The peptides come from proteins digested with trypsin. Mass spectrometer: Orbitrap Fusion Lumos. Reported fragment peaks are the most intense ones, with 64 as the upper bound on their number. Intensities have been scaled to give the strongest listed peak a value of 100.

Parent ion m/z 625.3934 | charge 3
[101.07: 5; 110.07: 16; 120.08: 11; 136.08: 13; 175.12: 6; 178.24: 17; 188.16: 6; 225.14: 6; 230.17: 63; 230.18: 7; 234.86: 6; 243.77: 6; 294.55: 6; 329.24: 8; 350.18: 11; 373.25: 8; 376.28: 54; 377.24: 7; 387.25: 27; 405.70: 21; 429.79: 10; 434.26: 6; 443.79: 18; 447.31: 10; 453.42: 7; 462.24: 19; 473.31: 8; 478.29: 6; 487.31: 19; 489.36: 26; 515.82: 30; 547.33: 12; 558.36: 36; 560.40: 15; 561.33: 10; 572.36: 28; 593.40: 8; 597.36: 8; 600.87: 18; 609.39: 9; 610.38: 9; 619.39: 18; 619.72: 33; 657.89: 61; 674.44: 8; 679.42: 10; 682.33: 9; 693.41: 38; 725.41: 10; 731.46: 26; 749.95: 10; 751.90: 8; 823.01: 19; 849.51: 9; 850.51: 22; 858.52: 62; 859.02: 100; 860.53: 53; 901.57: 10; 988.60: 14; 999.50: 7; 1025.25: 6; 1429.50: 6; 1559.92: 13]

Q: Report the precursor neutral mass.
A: 1873.158 Da, obtained as 3 × (m/z − 1.00728).

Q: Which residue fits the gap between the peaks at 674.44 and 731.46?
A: Difference 57.02, in line with glycine (G) (residue mass 57.02).

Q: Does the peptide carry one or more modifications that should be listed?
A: Yes; a TMT 6/10/11-plex tag on the N-terminus, a TMT 6/10/11-plex tag on K2 and a TMT 6/10/11-plex tag on K12.

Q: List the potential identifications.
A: (tmt)-GK(tmt)ELSGLGNALK(tmt) - 99%

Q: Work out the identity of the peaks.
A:
230.17,whole tag
376.28,y1
387.25,b3++
443.79,b4++
487.31,b5++
489.36,y2
515.82,b6++
560.40,y3
572.36,b7++
600.87,b8++
619.39,parent-H2O+++
619.72,parent-NH3+++
657.89,b9++
674.44,y4
693.41,b10++
731.46,y5
749.95,b11++
901.57,y7
988.60,y8

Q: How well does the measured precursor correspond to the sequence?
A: Computed m/z 625.3941, giving -1.2 ppm error.

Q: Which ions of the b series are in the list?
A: b3, b4, b5, b6, b7, b8, b9, b10 and b11.

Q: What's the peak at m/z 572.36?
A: m/z 572.36 is identified as b7++, representing the first 7 residues (GKELSGL), charge 2+.

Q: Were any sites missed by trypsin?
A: The enzyme failed to cut after K2, giving a count of 1.